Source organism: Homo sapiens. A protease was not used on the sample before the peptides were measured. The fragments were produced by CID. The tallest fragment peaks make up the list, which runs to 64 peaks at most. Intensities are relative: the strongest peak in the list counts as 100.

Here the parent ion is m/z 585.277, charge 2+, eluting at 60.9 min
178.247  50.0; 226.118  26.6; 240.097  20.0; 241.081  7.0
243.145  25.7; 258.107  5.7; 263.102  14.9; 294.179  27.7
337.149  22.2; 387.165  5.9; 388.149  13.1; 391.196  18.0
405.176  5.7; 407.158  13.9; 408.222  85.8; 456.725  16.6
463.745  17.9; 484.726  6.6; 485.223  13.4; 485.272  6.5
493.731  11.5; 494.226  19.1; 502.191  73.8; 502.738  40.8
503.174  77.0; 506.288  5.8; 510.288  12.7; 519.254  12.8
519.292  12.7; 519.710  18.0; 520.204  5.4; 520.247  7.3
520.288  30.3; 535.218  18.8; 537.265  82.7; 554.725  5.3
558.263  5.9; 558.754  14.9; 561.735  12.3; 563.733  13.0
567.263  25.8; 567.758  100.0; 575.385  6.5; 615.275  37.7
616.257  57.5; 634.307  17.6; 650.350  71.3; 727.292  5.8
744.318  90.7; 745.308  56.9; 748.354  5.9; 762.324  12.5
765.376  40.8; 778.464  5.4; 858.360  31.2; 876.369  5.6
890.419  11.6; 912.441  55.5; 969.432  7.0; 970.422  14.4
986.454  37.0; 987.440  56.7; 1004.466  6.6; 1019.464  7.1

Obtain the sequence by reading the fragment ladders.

The precursor at m/z 585.277 with charge 2+ has a neutral mass of 1168.539 Da.

Take water plus a proton (19.018) as the start and read the y series from the C-terminus:
y2 294.179: +275.161 = a gap consistent with F + K
y3 408.222: +114.043 = N
y4 537.265: +129.043 = E
y5 650.350: +113.085 = L/I
y6 765.376: +115.026 = D
y7 912.441: +147.065 = F
The last y ion falls 257.11 short of MH+, which corresponds to a gap consistent with A + W, or E + Q

The b-ion series, read from the N-terminus, with a start of 1.007 (one proton):
b2 258.107: +257.100 = a gap consistent with A + W, or E + Q
b3 405.176: +147.069 = F
b4 520.204: +115.028 = D
b6 762.324: +242.120 = a gap consistent with E + L/I, or K + N, or N + Q
b7 876.369: +114.045 = N
b8 1004.466: +128.097 = K
From the final b ion to the whole peptide (MH+ minus water): 147.07 = F

Combined: [gap 257.100]FDLENKF. These steps give only the mass of each gap. I and L are not distinguished.

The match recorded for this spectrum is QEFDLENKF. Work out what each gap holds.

257.100 = QE (calculated 257.101)
Calculated mass 1168.540 Da; observed 1168.539 Da.

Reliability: 0.99
Assigned peaks: 744.318 [b6-H2O], 408.222 [y3], 537.265 [y4], 503.174 [b4-NH3], 502.191 [b4-H2O], 650.350 [y5], 616.257 [b5-NH3], 745.308 [b6-NH3], 987.440 [b8-NH3], 912.441 [y7], 502.738 [b8++], 765.376 [y6], 615.275 [b5-H2O], 986.454 [b8-H2O], 858.360 [b7-H2O], 294.179 [y2], 243.145 [int. NK], 240.097 [b2-H2O], 494.226 [b8-NH3++], 391.196 [y3-NH3], 456.725 [y7++], 263.102 [int. FD], 388.149 [b3-NH3], 519.254 [y4-H2O], 762.324 [b6], 493.731 [b8-H2O++], 241.081 [b2-NH3], 1004.466 [b8], 485.272 [int. LENK], 748.354 [y6-NH3], 387.165 [b3-H2O], 258.107 [b2], 405.176 [b3], 876.369 [b7], 520.204 [b4]